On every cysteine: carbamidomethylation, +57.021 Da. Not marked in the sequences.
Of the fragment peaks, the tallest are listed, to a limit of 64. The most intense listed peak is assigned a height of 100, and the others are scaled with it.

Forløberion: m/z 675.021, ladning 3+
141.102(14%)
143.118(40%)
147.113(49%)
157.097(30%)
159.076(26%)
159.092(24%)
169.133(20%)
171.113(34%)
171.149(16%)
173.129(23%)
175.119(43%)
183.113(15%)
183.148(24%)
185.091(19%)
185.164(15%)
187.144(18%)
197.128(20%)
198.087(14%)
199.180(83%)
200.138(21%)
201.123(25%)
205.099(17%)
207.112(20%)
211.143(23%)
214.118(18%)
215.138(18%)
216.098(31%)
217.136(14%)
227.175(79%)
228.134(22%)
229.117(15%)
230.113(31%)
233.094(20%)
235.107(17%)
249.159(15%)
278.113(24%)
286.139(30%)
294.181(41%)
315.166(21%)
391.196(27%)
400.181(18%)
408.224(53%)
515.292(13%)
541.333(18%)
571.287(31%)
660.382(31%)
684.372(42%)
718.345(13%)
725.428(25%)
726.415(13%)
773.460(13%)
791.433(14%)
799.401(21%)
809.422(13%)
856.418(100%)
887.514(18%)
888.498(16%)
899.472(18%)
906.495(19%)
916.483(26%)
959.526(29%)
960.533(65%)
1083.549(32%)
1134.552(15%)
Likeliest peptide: ILVNTPSSQGGIGDLYNFK
Confidence: 0.99
PTMs: none
Elemental formula: C91H143N23O29
Share of listed intensity explained: 39%
Backbone bonds with an ion: 10 of 18
Order taken from the database: V3-T5, P6-Q9, G10-I12
Ion assignments: 147.113 is y1; 199.180 is a2; 227.175 is b2; 228.134 is int. GGI; 286.139 is int. TPS; 294.181 is y2; 315.166 is int. VNT; 391.196 is y3-NH3; 400.181 is int. NTPS; 408.224 is y3; 541.333 is b5; 571.287 is y4; 684.372 is y5; 799.401 is y6; 856.418 is y7; 1083.549 is y10

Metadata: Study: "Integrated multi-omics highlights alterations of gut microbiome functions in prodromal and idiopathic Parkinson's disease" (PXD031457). Sample conditions: organism: human gut metagenome; material: feces. The sample was digested using trypsin. Instrument: Q Exactive HF.